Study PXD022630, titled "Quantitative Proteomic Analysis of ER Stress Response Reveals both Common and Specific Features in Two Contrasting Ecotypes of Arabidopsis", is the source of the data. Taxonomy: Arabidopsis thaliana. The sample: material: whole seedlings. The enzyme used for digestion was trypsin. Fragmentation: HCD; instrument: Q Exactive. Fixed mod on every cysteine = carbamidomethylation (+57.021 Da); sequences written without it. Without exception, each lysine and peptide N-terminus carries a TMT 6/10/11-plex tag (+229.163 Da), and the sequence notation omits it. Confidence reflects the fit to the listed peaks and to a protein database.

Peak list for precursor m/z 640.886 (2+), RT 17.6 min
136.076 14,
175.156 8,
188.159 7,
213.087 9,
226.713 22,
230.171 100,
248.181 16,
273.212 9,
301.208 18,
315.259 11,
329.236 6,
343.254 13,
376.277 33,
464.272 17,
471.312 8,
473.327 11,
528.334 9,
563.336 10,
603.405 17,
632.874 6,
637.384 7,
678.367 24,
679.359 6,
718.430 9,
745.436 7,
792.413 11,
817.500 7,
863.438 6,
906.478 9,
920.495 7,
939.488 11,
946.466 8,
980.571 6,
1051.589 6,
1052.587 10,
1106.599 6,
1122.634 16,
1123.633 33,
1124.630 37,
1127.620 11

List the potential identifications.
AYVDNLK
Conf.: 0.90

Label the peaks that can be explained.
376.277,y1 +K
603.405,y3 +NL
718.430,y4 +D
817.500,y5 +V
980.571,y6 +Y
301.208,b1 +A
464.272,b2 +Y
563.336,b3 +V
678.367,b4 +D
792.413,b5 +N
273.212,a1
136.076,Y immonium
230.171,whole tag
679.359,b4 isotope

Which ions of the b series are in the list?
b1, b2, b3, b4 and b5.

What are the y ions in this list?
y1, y3, y4, y5 and y6.

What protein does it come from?
Superoxide dismutase [Fe] 1, chloroplastic (FSD1, P21276), residues 42 to 48; it is shared, with other genes numbering 1.

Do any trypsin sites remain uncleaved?
Zero missed sites.